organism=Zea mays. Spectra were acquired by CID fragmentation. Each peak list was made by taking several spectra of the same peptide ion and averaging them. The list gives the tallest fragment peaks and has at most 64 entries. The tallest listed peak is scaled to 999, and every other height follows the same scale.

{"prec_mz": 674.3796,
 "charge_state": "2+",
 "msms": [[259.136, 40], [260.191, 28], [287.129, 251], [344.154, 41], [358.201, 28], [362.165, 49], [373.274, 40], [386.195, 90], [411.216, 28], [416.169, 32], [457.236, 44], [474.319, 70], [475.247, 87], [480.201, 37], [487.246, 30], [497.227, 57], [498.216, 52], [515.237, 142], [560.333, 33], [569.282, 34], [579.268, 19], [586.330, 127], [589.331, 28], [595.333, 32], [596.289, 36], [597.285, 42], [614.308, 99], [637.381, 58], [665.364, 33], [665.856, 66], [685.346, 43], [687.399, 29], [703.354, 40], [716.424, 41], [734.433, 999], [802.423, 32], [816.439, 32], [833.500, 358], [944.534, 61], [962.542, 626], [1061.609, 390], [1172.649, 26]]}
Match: TGQVEVPYTLLK - 99%
Order taken from the database: T1-G2, L11-K12
Matched peaks:
260.191	y2
373.274	y3
474.319	y4
637.381	y5
734.433	y6
833.500	y7
962.542	y8
1061.609	y9
595.333	y10++
287.129	b3
386.195	b4
515.237	b5
614.308	b6
716.424	y6-H2O
944.534	y8-H2O
1172.649	y10-NH3
586.330	y10-H2O++
497.227	b5-H2O
498.216	b5-NH3
596.289	b6-H2O
597.285	b6-NH3
259.136	a3
358.201	a4
487.246	a5
665.364	precursor-H2O++
665.856	precursor-NH3++
344.154	int. PYT-H2O
362.165	int. PYT
475.247	int. PYTL